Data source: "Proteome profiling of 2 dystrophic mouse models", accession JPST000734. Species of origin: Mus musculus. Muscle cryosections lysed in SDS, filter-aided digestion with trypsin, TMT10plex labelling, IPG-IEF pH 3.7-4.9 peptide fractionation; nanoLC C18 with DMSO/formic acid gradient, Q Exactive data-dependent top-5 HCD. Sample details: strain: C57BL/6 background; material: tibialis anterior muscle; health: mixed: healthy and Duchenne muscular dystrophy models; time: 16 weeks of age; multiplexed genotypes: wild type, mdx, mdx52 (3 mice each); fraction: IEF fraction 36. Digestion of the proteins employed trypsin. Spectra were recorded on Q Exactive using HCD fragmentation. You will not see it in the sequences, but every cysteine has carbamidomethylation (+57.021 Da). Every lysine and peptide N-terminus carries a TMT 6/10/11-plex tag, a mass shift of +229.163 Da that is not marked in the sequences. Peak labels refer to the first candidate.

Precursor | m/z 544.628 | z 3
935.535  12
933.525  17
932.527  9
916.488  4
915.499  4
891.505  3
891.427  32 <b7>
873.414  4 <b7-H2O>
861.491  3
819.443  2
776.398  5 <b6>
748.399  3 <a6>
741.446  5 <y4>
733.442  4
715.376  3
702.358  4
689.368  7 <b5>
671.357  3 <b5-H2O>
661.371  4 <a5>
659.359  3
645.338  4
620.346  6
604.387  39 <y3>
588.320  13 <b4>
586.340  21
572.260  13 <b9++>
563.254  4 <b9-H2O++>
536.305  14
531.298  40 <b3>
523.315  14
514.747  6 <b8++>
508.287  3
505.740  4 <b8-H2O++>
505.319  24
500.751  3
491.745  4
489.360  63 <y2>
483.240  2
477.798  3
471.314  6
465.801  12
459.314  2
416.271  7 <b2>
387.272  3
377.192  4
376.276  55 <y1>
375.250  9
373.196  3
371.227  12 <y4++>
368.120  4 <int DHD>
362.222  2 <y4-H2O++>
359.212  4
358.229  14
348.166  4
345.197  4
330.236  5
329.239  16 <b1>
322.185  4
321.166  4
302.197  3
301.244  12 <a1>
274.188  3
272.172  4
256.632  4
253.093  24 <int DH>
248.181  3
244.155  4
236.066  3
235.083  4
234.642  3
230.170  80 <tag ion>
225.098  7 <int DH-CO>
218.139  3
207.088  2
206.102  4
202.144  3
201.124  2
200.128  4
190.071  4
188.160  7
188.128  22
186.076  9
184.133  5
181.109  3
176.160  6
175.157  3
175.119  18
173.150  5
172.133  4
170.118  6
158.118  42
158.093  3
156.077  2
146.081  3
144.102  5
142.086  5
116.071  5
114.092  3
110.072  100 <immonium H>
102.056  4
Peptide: VSDGTSDHDLK
Certainty: near certain, 99%
Chemical formula: C63[13C]8H116N16[15N]2O25
Share of listed intensity explained: 55%
Bonds covered: 10 of 10
Observed mass: 1630.862 Da
Specificity: one end was not made by the enzyme